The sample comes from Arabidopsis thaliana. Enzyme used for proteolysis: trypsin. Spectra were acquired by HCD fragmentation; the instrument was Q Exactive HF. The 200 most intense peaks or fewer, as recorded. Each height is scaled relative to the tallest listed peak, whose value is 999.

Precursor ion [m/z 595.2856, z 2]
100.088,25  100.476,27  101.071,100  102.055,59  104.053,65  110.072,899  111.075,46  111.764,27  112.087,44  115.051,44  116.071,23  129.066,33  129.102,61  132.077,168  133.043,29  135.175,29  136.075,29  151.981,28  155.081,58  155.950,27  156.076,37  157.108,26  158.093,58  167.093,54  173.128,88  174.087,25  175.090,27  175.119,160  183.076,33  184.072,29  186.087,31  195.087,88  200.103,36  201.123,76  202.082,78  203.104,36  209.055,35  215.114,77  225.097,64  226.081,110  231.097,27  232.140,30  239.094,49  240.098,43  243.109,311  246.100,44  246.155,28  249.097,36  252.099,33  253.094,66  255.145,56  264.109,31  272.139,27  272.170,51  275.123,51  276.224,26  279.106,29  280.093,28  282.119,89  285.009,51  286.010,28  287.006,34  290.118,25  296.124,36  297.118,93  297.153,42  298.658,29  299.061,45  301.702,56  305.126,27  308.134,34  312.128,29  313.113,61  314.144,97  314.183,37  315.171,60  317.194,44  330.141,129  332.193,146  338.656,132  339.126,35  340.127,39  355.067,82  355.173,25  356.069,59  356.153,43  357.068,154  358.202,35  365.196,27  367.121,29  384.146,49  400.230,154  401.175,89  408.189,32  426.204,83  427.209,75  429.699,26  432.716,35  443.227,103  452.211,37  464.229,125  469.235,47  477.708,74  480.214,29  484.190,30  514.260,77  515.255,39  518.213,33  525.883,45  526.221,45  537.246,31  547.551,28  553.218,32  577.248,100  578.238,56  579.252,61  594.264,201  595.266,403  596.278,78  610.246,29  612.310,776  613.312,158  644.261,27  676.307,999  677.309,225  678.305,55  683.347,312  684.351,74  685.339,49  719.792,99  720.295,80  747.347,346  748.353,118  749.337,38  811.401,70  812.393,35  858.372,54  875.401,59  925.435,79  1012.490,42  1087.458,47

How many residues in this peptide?
Residue count: 11.

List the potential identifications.
LSNQAPDM(ox)AAR - 0.99

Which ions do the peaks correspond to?
175.119 y1; 246.155 y2; 317.194 y3; 464.229 y4; 579.252 y5; 676.307 y6; 338.656 y6++; 747.347 y7; 875.401 y8; 201.123 b2; 315.171 b3; 443.227 b4; 514.260 b5; 157.108 y1-H2O; 158.093 y1-NH3; 400.230 y4-CH4SO; 515.255 y5-CH4SO; 612.310 y6-CH4SO; 330.141 y6-NH3++; 683.347 y7-CH4SO; 811.401 y8-CH4SO; 858.372 y8-NH3; 429.699 y8-NH3++; 297.153 b3-H2O; 426.204 b4-NH3; 173.128 a2; 290.118 internal M(ox)AA; 314.144 internal NQA; 401.175 internal SNQA; 101.071 imm(Q); 104.053 imm(M); 112.087 imm(R-NH3); 613.312 y6-CH4SO M+1; 677.309 y6 M+1; 684.351 y7-CH4SO M+1; 748.353 y7 M+1